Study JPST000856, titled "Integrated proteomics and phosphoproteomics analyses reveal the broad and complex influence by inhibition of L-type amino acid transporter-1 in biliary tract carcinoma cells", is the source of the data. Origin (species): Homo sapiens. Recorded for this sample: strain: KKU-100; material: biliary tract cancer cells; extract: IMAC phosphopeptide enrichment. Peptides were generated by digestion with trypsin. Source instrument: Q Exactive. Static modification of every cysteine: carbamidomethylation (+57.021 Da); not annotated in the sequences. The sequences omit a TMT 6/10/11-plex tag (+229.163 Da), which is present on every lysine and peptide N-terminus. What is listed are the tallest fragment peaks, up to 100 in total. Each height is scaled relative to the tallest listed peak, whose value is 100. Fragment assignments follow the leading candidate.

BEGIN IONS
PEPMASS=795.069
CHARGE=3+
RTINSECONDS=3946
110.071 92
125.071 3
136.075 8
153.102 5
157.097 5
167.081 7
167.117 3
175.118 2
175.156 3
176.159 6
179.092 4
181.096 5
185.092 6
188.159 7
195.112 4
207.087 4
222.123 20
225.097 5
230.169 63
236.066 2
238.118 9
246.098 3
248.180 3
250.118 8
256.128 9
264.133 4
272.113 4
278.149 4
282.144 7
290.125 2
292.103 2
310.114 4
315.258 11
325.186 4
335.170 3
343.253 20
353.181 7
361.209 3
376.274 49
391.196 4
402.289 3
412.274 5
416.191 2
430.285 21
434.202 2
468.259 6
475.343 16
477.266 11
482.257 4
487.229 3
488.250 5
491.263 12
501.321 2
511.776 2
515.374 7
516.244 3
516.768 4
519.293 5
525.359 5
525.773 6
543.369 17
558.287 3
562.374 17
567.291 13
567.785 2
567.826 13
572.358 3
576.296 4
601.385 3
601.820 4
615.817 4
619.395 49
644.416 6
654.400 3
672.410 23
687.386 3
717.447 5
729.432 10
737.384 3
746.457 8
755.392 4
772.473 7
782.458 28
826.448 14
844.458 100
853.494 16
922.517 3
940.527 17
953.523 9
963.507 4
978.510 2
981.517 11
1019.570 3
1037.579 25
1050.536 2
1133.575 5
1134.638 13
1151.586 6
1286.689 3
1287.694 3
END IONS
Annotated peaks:
844.458 b6
110.071 immonium H
230.169 whole tag
619.395 y4
376.274 y1
782.458 y5
1037.579 y8
672.410 b4
430.285 b2
343.253 b1
562.374 y3
940.527 y7
543.369 b3
475.343 y2
853.494 y6
826.448 b6-H2O
1134.638 y9
491.263 b7++
315.258 a1
981.517 b7
729.432 b5
238.118 internal PSA-H2O
256.128 internal PSA
953.523 a7
136.075 immonium Y
353.181 internal PPSA
282.144 internal PPS
167.081 internal PS-H2O
515.374 a3
185.092 internal PS
644.416 a4
1151.586 b9-H3PO4
525.773 b8-H3PO4++
525.359 b3-H2O
157.097 internal PS-CO
412.274 b2-H2O
519.293 y8++
264.133 internal PPS-H2O
195.112 internal PP
576.296 b9-H3PO4++
963.507 b7-H2O
310.114 internal GDH
482.257 b7-H2O++
654.400 b4-H2O
167.117 internal PP-CO
1019.570 y8-H2O
402.289 a2
922.517 y7-H2O
601.385 y4-H2O
516.244 internal PPSAY
1050.536 b8-H3PO4
Best match: LSLEGDHS[+79.9663]TPPSAYGSVK
Probability: 85%
Could also be: LSLEGDHST[+79.9663]PPSAYGSVK - 10%
Mods: phosphorylation on S8
Elemental formula: C96[13C]8H166N23[15N]2O36P
Theoretical neutral mass: 2382.1874 Da
Matched intensity: 77%
Bonds covered: 16 of 17